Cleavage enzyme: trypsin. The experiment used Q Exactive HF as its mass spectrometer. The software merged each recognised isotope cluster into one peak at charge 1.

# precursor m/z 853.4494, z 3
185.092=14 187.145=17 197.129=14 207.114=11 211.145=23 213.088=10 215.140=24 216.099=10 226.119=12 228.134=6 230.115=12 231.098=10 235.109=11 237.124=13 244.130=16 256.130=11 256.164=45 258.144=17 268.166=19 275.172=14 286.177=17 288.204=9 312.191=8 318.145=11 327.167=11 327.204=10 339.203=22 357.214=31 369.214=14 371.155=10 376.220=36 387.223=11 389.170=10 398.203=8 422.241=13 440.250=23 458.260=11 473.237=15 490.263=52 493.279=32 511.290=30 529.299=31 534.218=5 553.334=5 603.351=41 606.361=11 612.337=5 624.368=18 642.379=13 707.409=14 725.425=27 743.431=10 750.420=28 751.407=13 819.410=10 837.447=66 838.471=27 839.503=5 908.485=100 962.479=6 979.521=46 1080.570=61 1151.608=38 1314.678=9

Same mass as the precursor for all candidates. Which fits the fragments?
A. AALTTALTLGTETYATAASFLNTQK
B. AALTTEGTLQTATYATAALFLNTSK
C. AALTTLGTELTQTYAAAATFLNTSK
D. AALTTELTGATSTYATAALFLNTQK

Answer: A

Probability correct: 0.99
Assignments: 908.485 = y8 | 837.447 = y7 | 1080.570 = y10 | 490.263 = y4 | 979.521 = y9 | 256.164 = b3 | 603.351 = y5 | 1151.608 = y11 | 376.220 = y3 | 357.214 = b4 | 529.299 = b6 | 511.290 = b6-H2O | 750.420 = y6 | 725.425 = b8-H2O | 215.140 = int(LT) | 440.250 = b5-H2O | 339.203 = b4-H2O | 268.166 = int(ALT-H2O) | 624.368 = b7-H2O | 286.177 = int(ALT) | 258.144 = y2-NH3 | 187.145 = int(LT-CO) | 244.130 = int(ATA) | 473.237 = y4-NH3 | 197.129 = int(LT-H2O) | 275.172 = y2 | 237.124 = y4-NH3²⁺ | 642.379 = b7 | 230.115 = int(TQ) | 226.119 = int(ATA-H2O) | 207.114 = int(YA-CO) | 235.109 = int(YA) | 458.260 = b5 | 387.223 = int(ALTT) | 213.088 = int(TE-H2O) | 231.098 = int(TE) | 216.099 = int(NT) | 743.431 = b8 | 389.170 = int(GTET) | 1314.678 = y12 | 228.134 = int(LN)